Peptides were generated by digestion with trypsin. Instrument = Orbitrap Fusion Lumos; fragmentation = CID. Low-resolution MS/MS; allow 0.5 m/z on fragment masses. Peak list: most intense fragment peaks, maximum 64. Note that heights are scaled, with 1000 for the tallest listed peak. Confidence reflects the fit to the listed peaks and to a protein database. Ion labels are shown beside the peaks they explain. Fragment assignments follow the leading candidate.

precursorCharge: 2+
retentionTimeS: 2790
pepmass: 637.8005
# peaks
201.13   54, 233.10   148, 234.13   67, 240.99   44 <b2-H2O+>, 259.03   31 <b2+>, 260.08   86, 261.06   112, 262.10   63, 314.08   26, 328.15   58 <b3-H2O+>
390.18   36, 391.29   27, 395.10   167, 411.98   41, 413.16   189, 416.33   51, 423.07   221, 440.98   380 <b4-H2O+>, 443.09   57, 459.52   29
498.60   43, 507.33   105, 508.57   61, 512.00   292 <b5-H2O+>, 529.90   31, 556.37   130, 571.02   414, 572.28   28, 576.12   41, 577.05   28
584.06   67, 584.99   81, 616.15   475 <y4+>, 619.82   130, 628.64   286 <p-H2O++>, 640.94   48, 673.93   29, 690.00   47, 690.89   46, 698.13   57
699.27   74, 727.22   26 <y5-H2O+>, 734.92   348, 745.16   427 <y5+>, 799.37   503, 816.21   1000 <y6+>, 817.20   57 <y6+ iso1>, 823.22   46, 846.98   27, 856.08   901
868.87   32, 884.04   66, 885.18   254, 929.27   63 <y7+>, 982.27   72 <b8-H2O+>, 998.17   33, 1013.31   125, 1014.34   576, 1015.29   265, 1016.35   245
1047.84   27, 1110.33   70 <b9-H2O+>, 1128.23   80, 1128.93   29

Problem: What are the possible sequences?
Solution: {"EESIAEC(nem)LQK": 0.99}

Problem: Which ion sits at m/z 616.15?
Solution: m/z 616.15 is y4+: the last 4 residues (CLQK), charge 1+.